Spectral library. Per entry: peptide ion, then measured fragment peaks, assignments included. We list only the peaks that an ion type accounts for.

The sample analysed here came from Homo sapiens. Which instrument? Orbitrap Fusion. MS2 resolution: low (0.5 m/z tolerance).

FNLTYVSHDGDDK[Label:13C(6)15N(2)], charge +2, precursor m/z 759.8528
[136.1:12] Y immonium
[137.1:14] y1-H2O
[155.1:11] y1
[234.2:12] a2
[245.1:19] b2-NH3
[253.1:6] y2-NH3
[262.1:100] b2
[270.2:21] y2
[375.2:11] b3
[425.2:6] y4-NH3
[442.3:19] y4
[458.2:9] b4-H2O
[459.2:12] b4-NH3
[476.2:5] b4
[540.2:7] y5-NH3
[557.3:22] y5
[558.2:7] y5 13C
[573.0:6] y10²⁺
[676.3:6] y6-H2O
[694.3:21] y6
[695.3:8] y6 13C
[763.3:8] y7-H2O
[781.4:46] y7
[782.3:20] y7 13C
[880.4:29] y8
[881.4:16] y8 13C
[1025.5:6] y9-H2O
[1043.5:37] y9
[1044.5:25] y9 13C
[1126.5:7] y10-H2O
[1127.6:10] y10-NH3
[1128.6:7] y10-NH3 13C
[1144.5:38] y10
[1145.5:30] y10 13C
[1257.6:13] y11
[1258.6:12] y11 13C
Assignment confidence: confident, 99%